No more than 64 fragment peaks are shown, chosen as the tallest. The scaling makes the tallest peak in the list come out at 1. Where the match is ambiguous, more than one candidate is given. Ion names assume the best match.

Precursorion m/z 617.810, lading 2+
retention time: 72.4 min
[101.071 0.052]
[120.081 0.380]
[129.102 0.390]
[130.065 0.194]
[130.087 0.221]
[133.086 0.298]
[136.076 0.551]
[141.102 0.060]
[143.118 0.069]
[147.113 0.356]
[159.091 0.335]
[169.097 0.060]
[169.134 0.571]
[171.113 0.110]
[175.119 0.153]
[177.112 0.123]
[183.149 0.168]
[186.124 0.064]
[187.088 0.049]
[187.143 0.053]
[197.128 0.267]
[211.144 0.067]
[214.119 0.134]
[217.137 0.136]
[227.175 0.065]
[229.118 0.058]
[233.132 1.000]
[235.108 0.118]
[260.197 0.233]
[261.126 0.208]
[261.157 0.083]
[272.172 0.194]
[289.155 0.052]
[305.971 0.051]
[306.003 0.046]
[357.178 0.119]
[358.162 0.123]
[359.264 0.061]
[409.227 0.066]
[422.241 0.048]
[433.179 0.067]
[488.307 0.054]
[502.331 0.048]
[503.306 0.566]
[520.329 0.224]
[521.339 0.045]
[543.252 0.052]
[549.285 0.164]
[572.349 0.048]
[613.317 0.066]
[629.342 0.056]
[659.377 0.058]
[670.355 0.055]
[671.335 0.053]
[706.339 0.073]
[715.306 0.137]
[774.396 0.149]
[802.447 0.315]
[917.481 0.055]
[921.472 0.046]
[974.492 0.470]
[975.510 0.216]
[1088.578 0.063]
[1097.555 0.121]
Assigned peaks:
| m/z | ion |
|---|---|
| 129.102 | y1-H2O |
| 130.087 | y1-NH3 |
| 147.113 | y1 |
| 159.091 | Imm-W |
| 197.128 | b2-CH4SO |
| 233.132 | a2 |
| 260.197 | y2 |
| 261.126 | b2 |
| 357.178 | int. GAEV |
| 359.264 | y3 |
| 433.179 | b4 |
| 488.307 | y4 |
| 802.447 | y7 |
| 917.481 | y8 |
| 974.492 | y9 |
Best match: M(+15.99)LGDWGAEVIK
Confidence: 99%
Modifications: oxidation on M1; Monoisotopic mass: 1233.6064 Da; Matched intensity: 39%; Backbone bonds with an ion: 7 of 10; From protein: (R)-2-hydroxy-4-methylpentanoate CoA-transferase (hadA, Q5U921); Location: 23-33; Species: Clostridioides difficile; Order not fixed by the main ion series: M1-L2, W5-A7

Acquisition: Source organism: Clostridioides difficile 630. Sample conditions: strain: 630; material: spores; extract: total spore proteins, urea 8 M. Digest: trypsin. Tandem mass spectra were obtained on Q Exactive HF by means of HCD fragmentation.